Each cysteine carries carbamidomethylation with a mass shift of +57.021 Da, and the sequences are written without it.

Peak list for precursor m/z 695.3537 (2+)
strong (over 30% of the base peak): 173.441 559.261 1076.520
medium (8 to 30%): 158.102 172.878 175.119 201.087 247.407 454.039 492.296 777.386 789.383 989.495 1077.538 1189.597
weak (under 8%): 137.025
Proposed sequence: AEISSIQENKDR 0.90
Modifications: none; Elemental formula: C56H96N18O23; Monoisotopic mass: 1388.6896 Da; Error: +2.4 ppm; Bonds covered: 5 of 11; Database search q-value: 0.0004; Species: Mus musculus; Precursor neutral mass: 1388.693 Da
Peaks accounted for:
y1: 175.12
b2: 201.09
y6: 789.38
y8: 989.50
y9: 1076.52
y10: 1189.60

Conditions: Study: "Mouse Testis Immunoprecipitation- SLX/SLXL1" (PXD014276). Origin (species): Mus musculus. Testis lysate IP with SLX/SLXL1 antibody on protein A Dynabeads, on-bead trypsin digestion, C18 desalting, nano LC (C18 50 cm, 180 min gradient), Orbitrap Fusion, data-dependent CID. The sample: material: testis lysate; treatment: SLX/SLXL1 antibody immunoprecipitation. Digestion: trypsin. The data were collected using HCD fragmentation.